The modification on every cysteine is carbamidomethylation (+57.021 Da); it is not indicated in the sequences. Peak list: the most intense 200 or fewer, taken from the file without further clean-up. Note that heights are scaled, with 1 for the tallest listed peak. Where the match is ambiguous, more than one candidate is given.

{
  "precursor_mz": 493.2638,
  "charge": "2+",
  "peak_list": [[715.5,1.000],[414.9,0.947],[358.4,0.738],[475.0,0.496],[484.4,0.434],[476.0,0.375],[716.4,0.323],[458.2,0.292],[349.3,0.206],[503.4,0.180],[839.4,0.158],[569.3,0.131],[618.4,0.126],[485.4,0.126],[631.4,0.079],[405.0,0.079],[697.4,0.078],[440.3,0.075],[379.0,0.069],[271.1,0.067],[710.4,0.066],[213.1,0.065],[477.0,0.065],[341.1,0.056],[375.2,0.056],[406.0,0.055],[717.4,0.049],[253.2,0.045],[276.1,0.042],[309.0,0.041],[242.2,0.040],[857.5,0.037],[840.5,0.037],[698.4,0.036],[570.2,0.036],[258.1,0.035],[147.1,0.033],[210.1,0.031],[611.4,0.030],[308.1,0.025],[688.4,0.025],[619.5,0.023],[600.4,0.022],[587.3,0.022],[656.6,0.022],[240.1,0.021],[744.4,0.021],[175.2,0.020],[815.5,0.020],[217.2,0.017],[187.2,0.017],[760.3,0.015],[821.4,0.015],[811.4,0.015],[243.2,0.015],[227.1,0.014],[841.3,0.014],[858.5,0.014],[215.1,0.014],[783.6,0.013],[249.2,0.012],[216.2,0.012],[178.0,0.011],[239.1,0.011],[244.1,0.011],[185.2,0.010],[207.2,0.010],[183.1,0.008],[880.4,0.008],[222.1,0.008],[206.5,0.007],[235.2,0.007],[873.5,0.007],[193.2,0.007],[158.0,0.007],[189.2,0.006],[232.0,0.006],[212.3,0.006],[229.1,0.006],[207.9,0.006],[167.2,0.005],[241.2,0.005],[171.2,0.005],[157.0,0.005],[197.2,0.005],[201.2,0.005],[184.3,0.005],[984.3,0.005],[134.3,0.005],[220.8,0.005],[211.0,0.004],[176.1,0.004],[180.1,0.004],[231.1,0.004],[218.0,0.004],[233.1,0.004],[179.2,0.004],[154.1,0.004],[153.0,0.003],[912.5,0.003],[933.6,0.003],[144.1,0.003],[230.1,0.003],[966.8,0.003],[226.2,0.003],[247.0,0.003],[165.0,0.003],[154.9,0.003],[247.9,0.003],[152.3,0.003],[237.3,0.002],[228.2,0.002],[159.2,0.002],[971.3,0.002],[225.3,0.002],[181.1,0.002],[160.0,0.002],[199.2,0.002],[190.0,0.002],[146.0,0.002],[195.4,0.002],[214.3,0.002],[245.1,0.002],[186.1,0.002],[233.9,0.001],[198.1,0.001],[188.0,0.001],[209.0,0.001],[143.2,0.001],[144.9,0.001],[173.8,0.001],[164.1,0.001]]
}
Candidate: [+27.9949]-ELPDKVEK
Est. probability: 0.75
Peak assignments: y1 147.1, b2-H2O 253.2, y2-H2O 258.1, b2 271.1, y2 276.1, y6-H2O^2 349.3, y6^2 358.4, y3 375.2, y7^2 414.9, precursor-H2O^2 484.4, y4 503.4, y5-H2O 600.4, b5 611.4, y5 618.4, y5 M+1 619.5, y6-H2O 697.4, b6 710.4, y6 715.5, y6 M+1 716.4, b7 839.4, b7 M+1 840.5

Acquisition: The sample is from Saccharomyces cerevisiae. enzyme=trypsin. Spectra from Orbitrap Fusion. The fragment scans are low resolution (about ±0.5 m/z).